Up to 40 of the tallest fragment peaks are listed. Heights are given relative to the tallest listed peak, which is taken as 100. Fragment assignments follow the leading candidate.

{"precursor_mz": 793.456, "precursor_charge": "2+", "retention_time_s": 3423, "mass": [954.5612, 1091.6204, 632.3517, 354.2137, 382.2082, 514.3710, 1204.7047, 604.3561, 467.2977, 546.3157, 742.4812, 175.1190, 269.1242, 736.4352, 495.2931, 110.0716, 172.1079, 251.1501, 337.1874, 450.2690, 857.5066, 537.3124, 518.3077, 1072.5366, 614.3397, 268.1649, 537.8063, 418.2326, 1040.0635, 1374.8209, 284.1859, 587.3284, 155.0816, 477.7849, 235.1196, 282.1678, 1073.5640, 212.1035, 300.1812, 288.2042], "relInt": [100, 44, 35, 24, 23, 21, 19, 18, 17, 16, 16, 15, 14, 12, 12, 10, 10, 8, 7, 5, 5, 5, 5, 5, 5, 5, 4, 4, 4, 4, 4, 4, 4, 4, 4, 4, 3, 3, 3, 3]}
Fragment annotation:
mz,ion
175.1190,y1
288.2042,y2
514.3710,y4
742.4812,y6
857.5066,y7
954.5612,y8
477.7849,y8^2
1091.6204,y9
546.3157,y9^2
1204.7047,y10
1374.8209,y12
736.4352,y13^2
212.1035,b3
269.1242,b4
382.2082,b5
495.2931,b6
632.3517,b7
1072.5366,b11
537.3124,y9-H2O^2
537.8063,y9-NH3^2
614.3397,b7-H2O
354.2137,a5
467.2977,a6
604.3561,a7
155.0816,internal-GP
235.1196,internal-HP
251.1501,internal-LH
268.1649,internal-PGL
518.3077,internal-PGLLH
110.0716,imm. H
Potential peptides: {"GGPGLLHPDLDLILR": "99%"}
Modified residues: none
Elemental formula: C72H120N20O20
Calculated monoisotopic mass: 1584.8988 Da
Share of listed intensity explained: 90%
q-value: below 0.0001
Protein's organism: Myxococcus xanthus
Precursor neutral mass: 1584.897 Da

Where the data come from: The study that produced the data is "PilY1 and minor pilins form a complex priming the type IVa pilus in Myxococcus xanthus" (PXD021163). Sample organism: Myxococcus xanthus DK 1622. Conditions of this sample: strain: DK1622 derivative. The sample was digested using trypsin. MS/MS acquired on Q Exactive.